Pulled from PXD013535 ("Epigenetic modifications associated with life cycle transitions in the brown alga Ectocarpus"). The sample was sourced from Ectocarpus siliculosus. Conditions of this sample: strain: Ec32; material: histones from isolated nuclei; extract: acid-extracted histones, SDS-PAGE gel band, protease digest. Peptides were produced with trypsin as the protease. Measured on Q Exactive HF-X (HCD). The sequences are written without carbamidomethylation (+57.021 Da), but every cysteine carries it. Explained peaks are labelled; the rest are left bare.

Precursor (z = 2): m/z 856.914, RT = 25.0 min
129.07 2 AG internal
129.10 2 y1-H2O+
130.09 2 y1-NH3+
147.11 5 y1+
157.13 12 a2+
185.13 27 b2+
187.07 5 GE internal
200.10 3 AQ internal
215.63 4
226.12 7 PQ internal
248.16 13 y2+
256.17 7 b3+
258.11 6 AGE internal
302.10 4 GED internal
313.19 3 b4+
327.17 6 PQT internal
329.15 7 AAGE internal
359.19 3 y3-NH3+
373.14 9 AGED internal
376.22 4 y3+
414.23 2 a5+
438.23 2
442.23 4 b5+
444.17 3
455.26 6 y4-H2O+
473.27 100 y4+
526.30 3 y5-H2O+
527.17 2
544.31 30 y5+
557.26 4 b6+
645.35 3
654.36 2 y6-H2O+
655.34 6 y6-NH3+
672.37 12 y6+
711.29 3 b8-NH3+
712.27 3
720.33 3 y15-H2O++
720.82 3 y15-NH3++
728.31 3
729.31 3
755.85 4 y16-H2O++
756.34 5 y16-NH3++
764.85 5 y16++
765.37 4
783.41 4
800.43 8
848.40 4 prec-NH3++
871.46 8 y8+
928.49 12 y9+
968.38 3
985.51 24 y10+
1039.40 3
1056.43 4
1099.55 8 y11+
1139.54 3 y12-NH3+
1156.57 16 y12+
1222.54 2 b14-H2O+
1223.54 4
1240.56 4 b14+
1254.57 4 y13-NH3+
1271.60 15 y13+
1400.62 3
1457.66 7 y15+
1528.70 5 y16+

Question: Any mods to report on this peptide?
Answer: Negative.

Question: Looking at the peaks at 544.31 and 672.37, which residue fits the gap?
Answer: Taking the difference yields 128.06, in agreement with glutamine (Q), residue mass 128.06.

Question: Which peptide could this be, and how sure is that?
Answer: IAAGEDGNGGAQQAPQTK
ID confidence: high, 99%
Lower-ranked matches: nothing close

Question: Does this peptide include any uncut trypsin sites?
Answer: None.

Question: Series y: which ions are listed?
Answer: y1, y2, y3, y4, y5, y6, y8, y9, y10, y11, y12, y13, y15 and y16.

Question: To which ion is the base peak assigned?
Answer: Identity of m/z 473.27: y4+ - the last 4 residues (PQTK), charge 1+.